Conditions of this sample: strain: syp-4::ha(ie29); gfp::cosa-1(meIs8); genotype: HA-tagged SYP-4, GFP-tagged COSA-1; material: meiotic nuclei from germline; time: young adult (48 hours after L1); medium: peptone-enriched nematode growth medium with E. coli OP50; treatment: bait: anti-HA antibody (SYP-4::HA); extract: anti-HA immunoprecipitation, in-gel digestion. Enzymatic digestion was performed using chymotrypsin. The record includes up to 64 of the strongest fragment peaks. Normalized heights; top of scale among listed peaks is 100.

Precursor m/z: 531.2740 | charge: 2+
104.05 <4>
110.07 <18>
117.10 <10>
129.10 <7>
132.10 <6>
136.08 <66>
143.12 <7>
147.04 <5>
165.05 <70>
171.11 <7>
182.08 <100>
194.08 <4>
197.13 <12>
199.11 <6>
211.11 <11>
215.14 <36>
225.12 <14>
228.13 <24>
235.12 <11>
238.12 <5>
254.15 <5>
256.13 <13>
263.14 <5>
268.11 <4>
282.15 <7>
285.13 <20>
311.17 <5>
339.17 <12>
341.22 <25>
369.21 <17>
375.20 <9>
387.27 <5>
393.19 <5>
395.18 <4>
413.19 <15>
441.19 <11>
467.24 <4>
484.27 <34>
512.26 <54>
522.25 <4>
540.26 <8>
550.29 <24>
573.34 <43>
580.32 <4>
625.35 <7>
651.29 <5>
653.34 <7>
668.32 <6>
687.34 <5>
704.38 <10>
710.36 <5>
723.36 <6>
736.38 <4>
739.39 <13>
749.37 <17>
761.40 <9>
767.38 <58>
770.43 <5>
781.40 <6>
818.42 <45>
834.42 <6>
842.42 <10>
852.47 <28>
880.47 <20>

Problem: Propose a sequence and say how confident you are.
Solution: VQFHPTGIY
Confidence: firm

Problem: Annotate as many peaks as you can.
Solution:
110.07	immonium H
136.08	immonium Y
143.12	int GI-CO
171.11	int GI
182.08	y1
199.11	int PT
211.11	b2-NH3
228.13	b2
235.12	int HP
238.12	int PTG-H2O
256.13	int PTG
285.13	int FH
369.21	int PTGI
375.20	b3
393.19	int HPTG
413.19	int QFH
484.27	a4
512.26	b4
550.29	y5
687.34	y6
710.36	b6
739.39	a7
749.37	b7-H2O
767.38	b7
834.42	y7
852.47	a8
880.47	b8

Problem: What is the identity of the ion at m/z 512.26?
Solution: At m/z 512.26: b4, corresponding to the first 4 residues (VQFH), charge 1+.